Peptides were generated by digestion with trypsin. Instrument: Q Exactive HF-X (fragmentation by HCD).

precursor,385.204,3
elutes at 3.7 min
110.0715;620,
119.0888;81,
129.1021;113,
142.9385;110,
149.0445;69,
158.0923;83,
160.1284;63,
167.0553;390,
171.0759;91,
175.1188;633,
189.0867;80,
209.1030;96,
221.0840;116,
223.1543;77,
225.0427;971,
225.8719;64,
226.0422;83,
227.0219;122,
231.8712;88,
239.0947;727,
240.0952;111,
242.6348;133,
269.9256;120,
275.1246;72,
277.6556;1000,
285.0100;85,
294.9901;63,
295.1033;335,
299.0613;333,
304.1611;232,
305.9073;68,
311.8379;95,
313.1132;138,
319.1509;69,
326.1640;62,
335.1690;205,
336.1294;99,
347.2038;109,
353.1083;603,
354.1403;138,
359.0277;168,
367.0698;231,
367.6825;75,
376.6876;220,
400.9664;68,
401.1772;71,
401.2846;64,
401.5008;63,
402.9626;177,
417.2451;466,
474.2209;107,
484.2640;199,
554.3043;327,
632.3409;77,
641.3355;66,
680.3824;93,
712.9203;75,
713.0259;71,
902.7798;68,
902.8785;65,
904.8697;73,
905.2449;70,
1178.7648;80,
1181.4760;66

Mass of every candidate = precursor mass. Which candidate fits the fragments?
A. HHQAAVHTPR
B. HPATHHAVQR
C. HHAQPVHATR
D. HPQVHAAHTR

The peptide is HHAQPVHATR (C). Matches among the b and y ions: 4 for A, 2 for B, 7 for C and 3 for D.

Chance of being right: 0.95
Ion assignments: 110.0715: imm. H, 158.0923: y(1)-NH3, 175.1188: y(1), 242.6348: y(4)(2+), 275.1246: b(2), 347.2038: y(3), 474.2209: b(4), 484.2640: y(4), 680.3824: y(6)